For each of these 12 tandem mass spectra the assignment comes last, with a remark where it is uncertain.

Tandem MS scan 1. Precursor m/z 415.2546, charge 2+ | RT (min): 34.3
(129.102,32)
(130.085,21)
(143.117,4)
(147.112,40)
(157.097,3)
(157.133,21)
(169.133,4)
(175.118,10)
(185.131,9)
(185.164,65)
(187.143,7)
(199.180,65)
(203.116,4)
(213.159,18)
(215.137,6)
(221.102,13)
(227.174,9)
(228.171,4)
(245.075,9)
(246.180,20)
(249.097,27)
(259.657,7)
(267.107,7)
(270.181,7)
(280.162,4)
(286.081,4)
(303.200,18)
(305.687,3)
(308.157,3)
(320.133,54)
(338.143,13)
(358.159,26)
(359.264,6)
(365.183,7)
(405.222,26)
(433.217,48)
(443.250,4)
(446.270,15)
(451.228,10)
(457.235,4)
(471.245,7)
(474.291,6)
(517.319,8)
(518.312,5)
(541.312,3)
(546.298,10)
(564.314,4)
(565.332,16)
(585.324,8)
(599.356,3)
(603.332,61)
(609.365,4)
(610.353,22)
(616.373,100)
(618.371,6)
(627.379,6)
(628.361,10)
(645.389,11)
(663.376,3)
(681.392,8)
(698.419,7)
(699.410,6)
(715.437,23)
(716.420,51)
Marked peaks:
mz,ion
147.112,y1 +K
246.180,y2 +V
359.264,y3 +L
474.291,y4 +D
603.332,y5 +E
716.420,y6 +I
227.174,b2 +LI
471.245,b4 +ED
129.102,y1-H2O
130.085,y1-NH3
228.171,y2-H2O
585.324,y5-H2O
199.180,a2
443.250,a4
358.159,int. IED
Peptide call: LIEDLVK
Confidence in the match: 90%

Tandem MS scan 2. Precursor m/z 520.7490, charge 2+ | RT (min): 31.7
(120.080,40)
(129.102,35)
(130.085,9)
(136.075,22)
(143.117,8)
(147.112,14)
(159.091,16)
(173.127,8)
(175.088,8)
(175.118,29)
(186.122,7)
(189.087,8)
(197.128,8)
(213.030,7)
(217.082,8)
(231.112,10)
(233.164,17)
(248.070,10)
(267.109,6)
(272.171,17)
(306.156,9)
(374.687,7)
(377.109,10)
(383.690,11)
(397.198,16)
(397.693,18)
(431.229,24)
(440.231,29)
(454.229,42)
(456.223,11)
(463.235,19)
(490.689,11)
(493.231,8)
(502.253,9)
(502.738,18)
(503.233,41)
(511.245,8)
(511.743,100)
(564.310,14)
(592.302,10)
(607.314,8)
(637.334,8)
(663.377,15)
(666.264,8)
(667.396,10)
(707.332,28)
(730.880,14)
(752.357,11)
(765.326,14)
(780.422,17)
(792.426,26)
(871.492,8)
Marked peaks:
mz,ion
147.112,y1 +K
637.334,y5
752.357,y6 +D
503.233,b4
129.102,y1-H2O
130.085,y1-NH3
511.743,precursor-H2O++
136.075,immonium Y
Peptide call: KC[+57.0215]DVPYMK
Confidence in the match: 65%
Also possible: SC[+57.0215]EVLFER isolated at M+1, probability 10%; anything else, probability 25%

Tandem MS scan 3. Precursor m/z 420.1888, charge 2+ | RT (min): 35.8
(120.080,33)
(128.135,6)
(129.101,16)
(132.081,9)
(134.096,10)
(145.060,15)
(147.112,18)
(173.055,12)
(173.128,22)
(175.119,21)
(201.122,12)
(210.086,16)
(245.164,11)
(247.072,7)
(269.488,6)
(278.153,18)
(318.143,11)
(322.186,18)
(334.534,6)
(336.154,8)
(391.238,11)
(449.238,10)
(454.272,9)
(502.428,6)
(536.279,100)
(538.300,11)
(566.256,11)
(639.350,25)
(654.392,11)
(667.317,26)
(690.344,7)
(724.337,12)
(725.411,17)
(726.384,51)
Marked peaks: none made
Peptide call: unknown

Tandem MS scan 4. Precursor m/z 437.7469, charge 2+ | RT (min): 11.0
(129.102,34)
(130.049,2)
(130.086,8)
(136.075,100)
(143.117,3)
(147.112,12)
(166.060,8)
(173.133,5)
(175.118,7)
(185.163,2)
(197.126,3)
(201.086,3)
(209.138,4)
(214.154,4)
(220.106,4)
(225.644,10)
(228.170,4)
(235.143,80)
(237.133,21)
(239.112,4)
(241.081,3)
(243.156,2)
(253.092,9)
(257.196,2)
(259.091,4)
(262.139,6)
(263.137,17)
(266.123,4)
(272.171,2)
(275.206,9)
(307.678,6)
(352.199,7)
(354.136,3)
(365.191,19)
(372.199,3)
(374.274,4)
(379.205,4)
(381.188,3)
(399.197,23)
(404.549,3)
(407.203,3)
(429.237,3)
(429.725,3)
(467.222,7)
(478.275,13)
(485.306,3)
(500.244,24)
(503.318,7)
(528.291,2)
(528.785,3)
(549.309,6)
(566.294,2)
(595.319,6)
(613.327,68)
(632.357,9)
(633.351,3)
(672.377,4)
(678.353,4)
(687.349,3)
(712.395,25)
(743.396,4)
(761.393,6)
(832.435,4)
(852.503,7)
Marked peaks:
mz,ion
147.112,y1 +K
275.206,y2 +K
374.274,y3 +V
503.318,y4 +E
632.357,y5 +E
129.102,y1-H2O
130.086,y1-NH3
257.196,y2-H2O
485.306,y4-H2O
243.156,y4-H2O++
307.678,y5-H2O++
429.237,precursor-NH3++
Peptide call: ELEEVKK
Confidence in the match: 45%
Also possible: EIEEVKK, probability 45%

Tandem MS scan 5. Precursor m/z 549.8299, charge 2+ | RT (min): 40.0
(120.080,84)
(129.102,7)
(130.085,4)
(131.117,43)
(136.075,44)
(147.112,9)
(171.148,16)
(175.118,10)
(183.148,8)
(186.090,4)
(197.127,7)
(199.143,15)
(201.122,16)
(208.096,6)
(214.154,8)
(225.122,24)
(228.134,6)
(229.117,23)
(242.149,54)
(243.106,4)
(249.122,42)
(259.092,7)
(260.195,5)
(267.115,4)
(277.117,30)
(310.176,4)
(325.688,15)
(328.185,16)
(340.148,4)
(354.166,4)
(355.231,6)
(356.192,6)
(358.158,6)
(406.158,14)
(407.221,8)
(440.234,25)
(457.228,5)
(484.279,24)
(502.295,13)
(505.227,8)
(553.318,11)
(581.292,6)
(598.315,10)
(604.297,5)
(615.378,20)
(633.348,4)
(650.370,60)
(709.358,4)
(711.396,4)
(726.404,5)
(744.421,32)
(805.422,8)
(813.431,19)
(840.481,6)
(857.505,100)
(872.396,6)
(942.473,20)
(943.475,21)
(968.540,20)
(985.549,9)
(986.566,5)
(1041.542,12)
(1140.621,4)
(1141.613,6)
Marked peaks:
mz,ion
175.118,y1 +R
615.378,y5
744.421,y6 +E
857.505,y7 +I
242.149,b2 +LQ
355.231,b3 +I
484.279,b4 +E
726.404,y6-H2O
840.481,y7-NH3
968.540,y8-NH3
225.122,b2-NH3
214.154,a2
Peptide call: LQIEVIEVR
Confidence in the match: 85%
Also possible: anything else, probability 15%

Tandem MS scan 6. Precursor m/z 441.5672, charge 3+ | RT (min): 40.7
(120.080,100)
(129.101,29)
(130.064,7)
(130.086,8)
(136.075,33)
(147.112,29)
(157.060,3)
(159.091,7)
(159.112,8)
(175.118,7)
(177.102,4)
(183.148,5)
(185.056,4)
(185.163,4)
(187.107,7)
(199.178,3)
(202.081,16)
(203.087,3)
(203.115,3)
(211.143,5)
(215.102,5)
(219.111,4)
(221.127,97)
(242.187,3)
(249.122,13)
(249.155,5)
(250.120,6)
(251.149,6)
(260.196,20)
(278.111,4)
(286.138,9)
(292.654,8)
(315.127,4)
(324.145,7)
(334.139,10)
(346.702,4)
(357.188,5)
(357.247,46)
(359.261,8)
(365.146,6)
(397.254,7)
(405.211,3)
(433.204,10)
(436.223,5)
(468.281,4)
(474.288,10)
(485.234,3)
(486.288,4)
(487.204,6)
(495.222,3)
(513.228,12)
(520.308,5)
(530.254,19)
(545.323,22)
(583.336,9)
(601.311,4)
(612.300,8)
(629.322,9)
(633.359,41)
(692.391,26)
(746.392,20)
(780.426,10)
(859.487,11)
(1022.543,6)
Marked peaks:
mz,ion
147.112,y1 +K
260.196,y2 +L
397.254,y3 +H
583.336,y4 +W
746.392,y5 +Y
859.487,y6 +L
1022.543,y7 +Y
187.107,b2 +VS
129.101,y1-H2O
130.086,y1-NH3
242.187,y2-H2O
159.112,a2
365.146,int. SNY
487.204,int. YWH
136.075,immonium Y
159.091,immonium W
Peptide call: VSNYLYWHLK
Confidence in the match: 99%

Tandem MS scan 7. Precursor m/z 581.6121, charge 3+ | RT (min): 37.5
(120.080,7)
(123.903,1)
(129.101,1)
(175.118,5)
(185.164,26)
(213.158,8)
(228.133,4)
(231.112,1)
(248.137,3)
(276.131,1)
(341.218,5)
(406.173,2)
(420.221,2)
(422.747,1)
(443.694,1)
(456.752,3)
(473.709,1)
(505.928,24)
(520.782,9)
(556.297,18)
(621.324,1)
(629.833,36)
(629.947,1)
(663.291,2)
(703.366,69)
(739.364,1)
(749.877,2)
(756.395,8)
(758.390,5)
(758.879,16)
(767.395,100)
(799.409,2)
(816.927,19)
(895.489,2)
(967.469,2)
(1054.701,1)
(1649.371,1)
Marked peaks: none made
Peptide call: none found

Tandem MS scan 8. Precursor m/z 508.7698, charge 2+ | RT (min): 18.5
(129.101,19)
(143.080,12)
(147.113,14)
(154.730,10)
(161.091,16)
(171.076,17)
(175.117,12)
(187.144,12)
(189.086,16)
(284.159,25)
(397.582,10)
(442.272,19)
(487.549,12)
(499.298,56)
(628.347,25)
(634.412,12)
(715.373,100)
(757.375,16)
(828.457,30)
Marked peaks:
mz,ion
175.117,y1 +R
442.272,y4 +PVA
499.298,y5 +G
628.347,y6 +E
715.373,y7 +S
828.457,y8 +L
189.086,b2 +ST
171.076,b2-H2O
284.159,b3-H2O
161.091,a2
Peptide call: STLSEGPVAR
Confidence in the match: 98%

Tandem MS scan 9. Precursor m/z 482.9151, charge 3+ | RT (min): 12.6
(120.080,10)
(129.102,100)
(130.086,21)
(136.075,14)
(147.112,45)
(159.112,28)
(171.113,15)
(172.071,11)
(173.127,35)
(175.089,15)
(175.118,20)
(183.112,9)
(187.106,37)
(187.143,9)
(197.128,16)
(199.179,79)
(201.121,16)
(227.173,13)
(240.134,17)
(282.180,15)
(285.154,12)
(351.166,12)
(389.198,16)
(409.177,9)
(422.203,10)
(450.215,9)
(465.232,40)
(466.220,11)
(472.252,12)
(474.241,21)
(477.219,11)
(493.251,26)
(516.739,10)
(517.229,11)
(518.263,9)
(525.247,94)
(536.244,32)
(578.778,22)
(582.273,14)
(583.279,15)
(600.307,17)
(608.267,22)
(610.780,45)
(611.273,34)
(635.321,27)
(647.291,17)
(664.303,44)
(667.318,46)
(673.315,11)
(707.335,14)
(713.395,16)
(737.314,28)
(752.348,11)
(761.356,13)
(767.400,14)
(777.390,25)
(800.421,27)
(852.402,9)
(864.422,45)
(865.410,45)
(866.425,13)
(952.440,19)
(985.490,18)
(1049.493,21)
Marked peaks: none made
Peptide call: not identified

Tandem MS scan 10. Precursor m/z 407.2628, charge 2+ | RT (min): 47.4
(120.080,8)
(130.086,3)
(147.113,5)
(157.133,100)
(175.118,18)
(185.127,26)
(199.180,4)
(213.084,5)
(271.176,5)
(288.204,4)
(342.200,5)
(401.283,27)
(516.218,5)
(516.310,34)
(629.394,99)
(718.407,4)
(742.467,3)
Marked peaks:
mz,ion
175.118,y1 +R
288.204,y2 +I
401.283,y3 +L
516.310,y4 +D
629.394,y5 +L
185.127,b2 +AI
271.176,y2-NH3
157.133,a2
342.200,int. ILD
Peptide call: AILDLIR
Confidence in the match: 45%
Also possible: ALIDILR, probability 45%

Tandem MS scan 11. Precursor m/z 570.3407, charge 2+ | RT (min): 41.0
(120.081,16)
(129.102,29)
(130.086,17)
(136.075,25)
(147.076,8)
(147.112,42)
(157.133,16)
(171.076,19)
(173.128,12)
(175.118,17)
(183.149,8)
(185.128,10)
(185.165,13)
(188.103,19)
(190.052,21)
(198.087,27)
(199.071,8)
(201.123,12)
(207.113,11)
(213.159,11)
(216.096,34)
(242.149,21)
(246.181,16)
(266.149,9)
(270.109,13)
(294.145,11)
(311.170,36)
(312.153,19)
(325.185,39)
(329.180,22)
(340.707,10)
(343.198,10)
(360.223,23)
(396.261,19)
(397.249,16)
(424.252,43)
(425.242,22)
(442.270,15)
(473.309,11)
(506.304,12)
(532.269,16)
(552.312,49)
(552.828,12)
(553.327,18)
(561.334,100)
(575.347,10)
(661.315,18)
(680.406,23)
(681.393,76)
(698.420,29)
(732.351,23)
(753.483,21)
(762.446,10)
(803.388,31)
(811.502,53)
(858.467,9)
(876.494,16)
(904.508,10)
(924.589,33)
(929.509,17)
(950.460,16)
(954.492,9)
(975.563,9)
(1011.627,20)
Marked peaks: none made
Peptide call: unidentified

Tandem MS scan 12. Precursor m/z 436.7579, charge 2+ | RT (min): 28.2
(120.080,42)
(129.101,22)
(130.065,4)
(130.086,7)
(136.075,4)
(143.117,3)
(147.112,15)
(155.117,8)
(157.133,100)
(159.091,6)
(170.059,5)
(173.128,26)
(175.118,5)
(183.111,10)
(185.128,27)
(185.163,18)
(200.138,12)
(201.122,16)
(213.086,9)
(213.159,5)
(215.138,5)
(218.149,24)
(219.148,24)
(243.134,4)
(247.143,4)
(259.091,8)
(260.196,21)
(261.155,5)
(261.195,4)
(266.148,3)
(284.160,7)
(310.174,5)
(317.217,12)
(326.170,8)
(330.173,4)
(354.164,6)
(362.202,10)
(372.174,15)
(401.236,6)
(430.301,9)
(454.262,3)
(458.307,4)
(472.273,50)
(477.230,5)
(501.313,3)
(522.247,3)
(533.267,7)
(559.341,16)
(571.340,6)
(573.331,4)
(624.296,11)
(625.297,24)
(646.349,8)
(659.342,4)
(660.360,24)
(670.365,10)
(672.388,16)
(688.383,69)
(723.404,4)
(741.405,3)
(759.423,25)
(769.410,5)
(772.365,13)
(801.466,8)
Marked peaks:
mz,ion
147.112,y1 +K
218.149,y2 +A
317.217,y3 +V
430.301,y4 +L
559.341,y5 +E
688.383,y6 +E
801.466,y7 +L
401.236,y7++
185.128,b2 +AL
129.101,y1-H2O
130.086,y1-NH3
200.138,y2-H2O
201.122,y2-NH3
670.365,y6-H2O
157.133,a2
354.164,int. LEE-H2O
372.174,int. LEE
Peptide call: ALEELVAK
Confidence in the match: 95%

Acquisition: The sample was obtained from Caenorhabditis elegans. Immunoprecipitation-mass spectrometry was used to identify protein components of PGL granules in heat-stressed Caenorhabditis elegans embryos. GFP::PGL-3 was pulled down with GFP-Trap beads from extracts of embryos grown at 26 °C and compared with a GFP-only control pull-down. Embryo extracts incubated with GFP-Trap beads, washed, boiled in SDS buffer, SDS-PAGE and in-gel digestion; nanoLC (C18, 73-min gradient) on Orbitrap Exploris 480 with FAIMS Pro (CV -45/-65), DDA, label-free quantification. Sample details: material: embryos; treatment: heat stress (26 °C); extract: GFP-Trap immunoprecipitation. The protease here was trypsin. MS2 spectra: HCD, acquired on Orbitrap Exploris 480.